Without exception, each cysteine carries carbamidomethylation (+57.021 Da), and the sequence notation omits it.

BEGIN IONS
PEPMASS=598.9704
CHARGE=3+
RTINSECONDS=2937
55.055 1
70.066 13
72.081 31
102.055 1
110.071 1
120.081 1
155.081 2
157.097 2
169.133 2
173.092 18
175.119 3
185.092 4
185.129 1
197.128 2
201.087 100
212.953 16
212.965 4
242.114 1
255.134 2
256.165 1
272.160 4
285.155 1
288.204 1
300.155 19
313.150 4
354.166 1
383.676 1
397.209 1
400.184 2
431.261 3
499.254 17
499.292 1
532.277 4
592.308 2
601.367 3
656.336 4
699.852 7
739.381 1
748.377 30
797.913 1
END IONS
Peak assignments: 175.119 is y(1) | 288.204 is y(2) | 431.261 is y(3) | 601.367 is y(5) | 592.308 is y(11)++ | 656.336 is y(13)++ | 699.852 is y(14)++ | 748.377 is y(15)++ | 499.254 is y(15)+++ | 797.913 is y(16)++ | 532.277 is y(16)+++ | 201.087 is b(2) | 300.155 is b(3) | 397.209 is b(4) | 739.381 is y(15)-H2O++ | 173.092 is a(2) | 272.160 is a(3) | 157.097 is internal-PS-CO | 169.133 is internal-VP-CO | 185.092 is internal-PS | 197.128 is internal-VP | 242.114 is internal-PSG | 313.150 is internal-PSGA | 400.184 is internal-PSGAS | 70.066 is imm. P | 72.081 is imm. V | 102.055 is imm. E | 110.071 is imm. H
Suggested sequence: AEVPSGASTGAHEAVE[Methyl]LR (90%)
Theoretical neutral mass: 1793.8908 Da | Precursor mass error: -0.8 ppm | Bond coverage: 9 of 17 | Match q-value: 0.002 | Protein: phosphopyruvate hydratase (CNAG_03072, J9VGV0) | Location: 34-51 | Measured neutral mass: 1793.889 Da | Stretches of unproven order: A1-E2, G6-A7, S8-E13, A14-V15

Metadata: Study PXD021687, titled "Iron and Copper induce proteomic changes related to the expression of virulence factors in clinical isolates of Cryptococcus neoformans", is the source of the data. The specimen is from Cryptococcus neoformans VNI. The sample: strain: clinical isolate 2807 (VNI); material: cytoplasmic protein extract of yeast cells; medium: minimal medium. The enzyme used for digestion was trypsin. The mass spectrometer used for acquisition was Q Exactive HF.